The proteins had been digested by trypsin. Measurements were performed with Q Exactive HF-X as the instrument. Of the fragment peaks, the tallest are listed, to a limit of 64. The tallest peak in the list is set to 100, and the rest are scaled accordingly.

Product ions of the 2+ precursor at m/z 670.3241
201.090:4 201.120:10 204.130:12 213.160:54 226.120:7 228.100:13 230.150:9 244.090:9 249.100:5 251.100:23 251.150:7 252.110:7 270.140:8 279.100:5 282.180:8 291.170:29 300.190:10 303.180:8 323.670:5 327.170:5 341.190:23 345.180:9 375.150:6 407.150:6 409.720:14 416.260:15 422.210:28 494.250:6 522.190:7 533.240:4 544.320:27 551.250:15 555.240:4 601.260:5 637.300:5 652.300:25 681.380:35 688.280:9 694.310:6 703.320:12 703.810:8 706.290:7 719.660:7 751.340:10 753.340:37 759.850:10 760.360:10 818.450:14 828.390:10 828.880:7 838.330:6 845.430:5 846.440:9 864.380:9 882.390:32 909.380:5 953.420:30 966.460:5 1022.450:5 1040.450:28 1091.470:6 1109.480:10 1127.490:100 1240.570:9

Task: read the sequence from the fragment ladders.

At charge 2+, a precursor m/z of 670.3241 gives a neutral mass of 1338.634 Da.

y series, read from the C-terminus, beginning at water plus a proton (19.018):
y? 291.170: +272.152 = unidentified residues
y? 422.210: +131.040 = M
y? 551.250: +129.040 = E
y? 652.300: +101.050 = T
y? 753.340: +101.040 = T
y? 882.390: +129.050 = E
y? 953.420: +71.030 = A
y? 1040.450: +87.030 = S
y? 1127.490: +87.040 = S
y? 1240.570: +113.080 = L/I
Remainder from the last y ion to MH+: 99.07 = V

With a proton (1.007) as the starting point, the b ladder from the N-terminus reads:
b2 213.160: +212.153 = possibly L/I + V (order not shown)
b3 300.190: +87.030 = S

Reading, N- to C-terminus: VLSSAETTEM(272.152 Da) (unresolved stretches are given as masses). Mass does not tell L from I, so L stands for either.

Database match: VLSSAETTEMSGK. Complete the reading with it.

The gap of 272.152 is SGK, calculated 272.148.
Calculated mass 1338.634 Da; observed 1338.634 Da.

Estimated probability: 0.99
Peak annotations: 291.170 y3; 422.210 y4; 551.250 y5; 652.300 y6; 753.340 y7; 882.390 y8; 953.420 y9; 1040.450 y10; 1127.490 y11; 1240.570 y12; 213.160 b2; 300.190 b3; 533.240 y5-H2O; 864.380 y8-H2O; 1022.450 y10-H2O; 1109.480 y11-H2O; 555.240 y11-H2O^2+; 282.180 b3-H2O; 375.150 int. SSAE